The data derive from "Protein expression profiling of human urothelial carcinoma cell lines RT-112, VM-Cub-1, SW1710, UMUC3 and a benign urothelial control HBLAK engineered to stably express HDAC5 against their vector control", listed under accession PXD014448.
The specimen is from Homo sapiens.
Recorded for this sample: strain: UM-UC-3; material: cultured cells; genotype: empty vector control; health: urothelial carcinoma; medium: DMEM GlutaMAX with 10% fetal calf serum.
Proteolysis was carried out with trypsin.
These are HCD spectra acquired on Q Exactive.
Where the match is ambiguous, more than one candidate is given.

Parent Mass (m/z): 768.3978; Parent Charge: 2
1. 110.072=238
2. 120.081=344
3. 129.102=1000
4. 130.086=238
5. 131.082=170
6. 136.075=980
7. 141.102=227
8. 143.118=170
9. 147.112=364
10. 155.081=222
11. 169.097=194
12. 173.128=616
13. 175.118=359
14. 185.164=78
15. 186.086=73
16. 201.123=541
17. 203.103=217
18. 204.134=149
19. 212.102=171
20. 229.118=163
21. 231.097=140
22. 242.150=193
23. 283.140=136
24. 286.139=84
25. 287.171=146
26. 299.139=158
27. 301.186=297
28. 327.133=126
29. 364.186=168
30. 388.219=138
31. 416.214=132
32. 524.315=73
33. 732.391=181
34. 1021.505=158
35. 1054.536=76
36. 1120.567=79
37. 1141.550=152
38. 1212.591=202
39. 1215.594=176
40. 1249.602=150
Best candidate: [Carbamidomethyl]-TKEVYELLDSPGK (confidence 65%); else TK[Carbamidomethyl]EVYELLDSPGK (confidence 10%)
Interpreted peaks under the best match:
1. 110.072=238 <?>
2. 120.081=344 <?>
3. 129.102=1000 <y1-18>
4. 130.086=238 <y1-17>
5. 131.082=170 <a1>
6. 136.075=980 <imm Y>
7. 141.102=227 <?>
8. 143.118=170 <?>
9. 147.112=364 <y1>
10. 155.081=222 <?>
11. 169.097=194 <?>
12. 173.128=616 <?>
13. 175.118=359 <?>
14. 185.164=78 <?>
15. 186.086=73 <?>
16. 201.123=541 <?>
17. 203.103=217 <?>
18. 204.134=149 <y2>
19. 212.102=171 <?>
20. 229.118=163 <?>
21. 231.097=140 <?>
22. 242.150=193 <?>
23. 283.140=136 <?>
24. 286.139=84 <?>
25. 287.171=146 <b2>
26. 299.139=158 <?>
27. 301.186=297 <y3>
28. 327.133=126 <?>
29. 364.186=168 <?>
30. 388.219=138 <y4>
31. 416.214=132 <b3>
32. 524.315=73 <?>
33. 732.391=181 <?>
34. 1021.505=158 <y9>
35. 1054.536=76 <?>
36. 1120.567=79 <?>
37. 1141.550=152 <?>
38. 1212.591=202 <?>
39. 1215.594=176 <?>
40. 1249.602=150 <?>